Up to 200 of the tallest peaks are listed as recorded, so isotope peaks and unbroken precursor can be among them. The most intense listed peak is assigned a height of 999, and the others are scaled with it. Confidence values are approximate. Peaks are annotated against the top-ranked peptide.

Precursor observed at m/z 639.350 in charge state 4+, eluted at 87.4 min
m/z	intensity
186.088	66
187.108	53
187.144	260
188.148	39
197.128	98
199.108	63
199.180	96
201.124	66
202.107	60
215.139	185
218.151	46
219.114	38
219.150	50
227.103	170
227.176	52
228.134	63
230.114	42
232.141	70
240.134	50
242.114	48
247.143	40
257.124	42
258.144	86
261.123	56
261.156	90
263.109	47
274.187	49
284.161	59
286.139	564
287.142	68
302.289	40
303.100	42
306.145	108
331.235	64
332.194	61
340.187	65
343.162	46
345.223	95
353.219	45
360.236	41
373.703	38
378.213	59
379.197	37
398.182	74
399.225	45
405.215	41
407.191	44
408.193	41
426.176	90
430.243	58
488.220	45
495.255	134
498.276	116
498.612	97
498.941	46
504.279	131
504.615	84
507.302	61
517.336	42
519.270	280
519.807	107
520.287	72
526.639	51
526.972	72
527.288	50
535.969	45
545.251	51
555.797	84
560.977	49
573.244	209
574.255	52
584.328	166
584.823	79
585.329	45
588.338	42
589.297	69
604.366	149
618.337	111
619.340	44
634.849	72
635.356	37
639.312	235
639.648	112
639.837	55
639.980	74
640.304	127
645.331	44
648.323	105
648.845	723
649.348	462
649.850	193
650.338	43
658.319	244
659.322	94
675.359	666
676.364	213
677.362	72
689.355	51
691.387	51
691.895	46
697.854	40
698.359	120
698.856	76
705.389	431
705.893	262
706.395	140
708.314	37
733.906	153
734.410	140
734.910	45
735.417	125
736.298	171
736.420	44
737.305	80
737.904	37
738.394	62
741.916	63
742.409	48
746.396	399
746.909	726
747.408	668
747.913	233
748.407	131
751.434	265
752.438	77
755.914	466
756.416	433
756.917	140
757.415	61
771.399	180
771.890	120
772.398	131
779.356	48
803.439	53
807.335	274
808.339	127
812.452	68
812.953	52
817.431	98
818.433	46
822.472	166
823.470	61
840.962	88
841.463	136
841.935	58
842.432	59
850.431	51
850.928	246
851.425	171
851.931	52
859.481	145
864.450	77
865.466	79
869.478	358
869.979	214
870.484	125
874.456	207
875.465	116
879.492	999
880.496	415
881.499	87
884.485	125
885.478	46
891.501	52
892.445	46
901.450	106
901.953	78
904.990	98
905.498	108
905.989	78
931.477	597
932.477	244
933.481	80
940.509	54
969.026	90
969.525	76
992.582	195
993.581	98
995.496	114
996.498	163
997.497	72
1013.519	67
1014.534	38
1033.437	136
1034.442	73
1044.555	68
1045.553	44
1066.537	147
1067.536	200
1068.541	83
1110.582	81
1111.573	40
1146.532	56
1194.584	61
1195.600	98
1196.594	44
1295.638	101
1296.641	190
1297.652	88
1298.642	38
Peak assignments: int(GGA) (186.088) | int(LGG) (228.134) | int(GGAA) (257.124) | y2 (274.187) | y3 (345.223) | y7++ (373.703) | b6++ (378.213) | int(DALV) (399.225) | b7-NH3++ (405.215) | b13+++ (504.279) | b13+++ M+1 (504.615) | y4 (519.270) | b9++ (519.807) | b15+++ (560.977) | b10++ (584.328) | y5 (618.337) | y5 M+1 (619.340) | prec-H2O++++ (634.849) | b11++ (648.845) | b11++ M+1 (649.348) | b11++ M+2 (649.850) | y6 (675.359) | y6 M+1 (676.364) | y6 M+2 (677.362) | b12++ (705.389) | b12++ M+1 (705.893) | b12++ M+2 (706.395) | b6-NH3 (738.394) | y7 (746.396) | b13-H2O++ (746.909) | b13-H2O++ M+1 (747.408) | b13-H2O++ M+2 (747.913) | b13++ (755.914) | b13++ M+1 (756.416) | b13++ M+2 (756.917) | b13++ M+3 (757.415) | b14-H2O++ (803.439) | b14++ (812.452) | b14++ M+1 (812.953) | y8 (817.431) | y8 M+1 (818.433) | b15++ (840.962) | b15++ M+1 (841.463) | b16++ (869.478) | b16++ M+1 (869.979) | b16++ M+2 (870.484) | y9 (874.456) | y9 M+1 (875.465) | b17++ (904.990) | b17++ M+1 (905.498) | y10 (931.477) | y10 M+1 (932.477) | y10 M+2 (933.481) | b18++ (940.509) | b19++ (969.026) | b19++ M+1 (969.525) | y11 (1044.555) | y11 M+1 (1045.553)
Peptide call: RVDRLDALVEELTLGGAAGVC[Propionamide]AVR
Reliability: 70%
Observed mass: 2553.371 Da

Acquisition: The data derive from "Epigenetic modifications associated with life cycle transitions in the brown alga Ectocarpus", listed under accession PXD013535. Taxon: Ectocarpus siliculosus. Conditions of this sample: strain: Ec32; material: histones from isolated nuclei; extract: acid-extracted histones, SDS-PAGE gel band, protease digest. The proteins had been digested by trypsin. Fragmentation: HCD; instrument: Q Exactive HF-X.